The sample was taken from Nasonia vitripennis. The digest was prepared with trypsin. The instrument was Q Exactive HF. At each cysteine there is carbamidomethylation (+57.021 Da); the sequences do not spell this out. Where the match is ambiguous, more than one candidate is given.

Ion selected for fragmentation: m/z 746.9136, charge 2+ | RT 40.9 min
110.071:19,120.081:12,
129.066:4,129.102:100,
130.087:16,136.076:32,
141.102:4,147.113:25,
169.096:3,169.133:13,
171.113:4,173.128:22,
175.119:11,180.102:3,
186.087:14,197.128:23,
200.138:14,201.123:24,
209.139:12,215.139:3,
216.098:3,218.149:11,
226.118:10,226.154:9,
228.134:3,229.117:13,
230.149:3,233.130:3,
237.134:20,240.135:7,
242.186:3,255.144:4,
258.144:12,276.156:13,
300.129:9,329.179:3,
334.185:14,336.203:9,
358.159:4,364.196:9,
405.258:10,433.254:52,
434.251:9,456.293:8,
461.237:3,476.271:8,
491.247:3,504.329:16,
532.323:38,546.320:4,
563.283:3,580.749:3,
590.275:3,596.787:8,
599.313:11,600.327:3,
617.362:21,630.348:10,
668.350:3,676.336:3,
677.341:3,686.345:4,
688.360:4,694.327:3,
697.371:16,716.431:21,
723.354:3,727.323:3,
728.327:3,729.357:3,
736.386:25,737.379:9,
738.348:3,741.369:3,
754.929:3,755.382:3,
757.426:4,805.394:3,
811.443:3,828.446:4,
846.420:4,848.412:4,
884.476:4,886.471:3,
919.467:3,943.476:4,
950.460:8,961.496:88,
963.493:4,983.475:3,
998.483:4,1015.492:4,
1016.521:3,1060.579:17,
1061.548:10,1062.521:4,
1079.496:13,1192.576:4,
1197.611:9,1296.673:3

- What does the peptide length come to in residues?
  Residue count: 13.

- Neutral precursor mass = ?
  It is 1491.813 Da, since (m/z − 1.00728) × 2 gives that value.

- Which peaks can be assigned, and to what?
  y1 +K at 147.11, y2 +E at 276.16, y4 +TV at 476.27, y6 +PY at 736.39, y8 +PQ at 961.50, y9 +V at 1060.58, y10 +H at 1197.61, y10^2 at 599.31, y11 +V at 1296.67, y12^2 +P at 697.37, b2 +VP at 197.13, b4 +VH at 433.25, b5 +V at 532.32, b7 +PQ at 757.43, y1-18 at 129.10, y1-17 at 130.09, y2-18 at 258.14, y7-18 at 846.42, y8-18 at 943.48, y12-18^2 at 688.36, b11-18^2 at 600.33, a2 at 169.13, a4 at 405.26, a5 at 504.33, int. TV-28 at 173.13, int. TV at 201.12, int. VH-28 at 209.14, int. PQ at 226.12, int. VE at 229.12, int. VH at 237.13, int. PVH at 334.19, int. VHV at 336.20, int. PYTV at 461.24, int. PQPYTV at 686.35, Imm-H at 110.07, Imm-Y at 136.08

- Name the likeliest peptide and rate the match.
  VPVHVPQPYTVEK
Posterior probability: 0.99

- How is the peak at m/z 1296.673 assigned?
  The ion at m/z 1296.673 is y11, corresponding to the last 11 residues (VHVPQPYTVEK), charge 1+.

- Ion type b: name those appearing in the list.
  b2, b4, b5 and b7.